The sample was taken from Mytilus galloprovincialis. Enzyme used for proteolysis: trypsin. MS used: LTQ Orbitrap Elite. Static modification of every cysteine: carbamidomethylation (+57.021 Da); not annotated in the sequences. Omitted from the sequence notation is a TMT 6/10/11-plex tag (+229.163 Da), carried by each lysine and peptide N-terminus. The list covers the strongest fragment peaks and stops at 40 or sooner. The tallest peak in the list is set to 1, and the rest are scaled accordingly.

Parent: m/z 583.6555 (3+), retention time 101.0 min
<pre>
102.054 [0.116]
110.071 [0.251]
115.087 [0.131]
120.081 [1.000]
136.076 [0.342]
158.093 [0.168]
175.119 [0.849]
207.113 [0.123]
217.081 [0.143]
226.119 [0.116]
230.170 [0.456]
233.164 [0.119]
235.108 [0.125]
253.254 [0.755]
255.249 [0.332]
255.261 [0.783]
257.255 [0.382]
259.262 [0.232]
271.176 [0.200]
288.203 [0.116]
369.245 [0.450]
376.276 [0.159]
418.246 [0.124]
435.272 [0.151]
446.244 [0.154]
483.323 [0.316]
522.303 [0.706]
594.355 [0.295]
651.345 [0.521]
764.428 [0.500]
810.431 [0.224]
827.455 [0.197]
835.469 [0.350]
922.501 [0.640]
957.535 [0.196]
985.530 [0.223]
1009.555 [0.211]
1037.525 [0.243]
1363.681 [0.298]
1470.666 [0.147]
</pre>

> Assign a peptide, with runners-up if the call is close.
1. RPQTDSALESFIR (near certain, 99%)

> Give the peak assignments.
y1	175.119
y2	288.203
y3	435.272
y4	522.303
y5	651.345
y6	764.428
y7	835.469
y8	922.501
y9	1037.525
y12	1363.681
b2	483.323
b5	827.455
b7	985.530
y1-NH3	158.093
y2-NH3	271.176
y3-NH3	418.246
b2-H2O^2+	233.164
b3-NH3	594.355
b5-NH3	810.431
a7	957.535
internal SF-CO	207.113
internal TD	217.081
internal PQ	226.119
internal SF	235.108
immonium E	102.054
immonium F	120.081
intact tag	230.170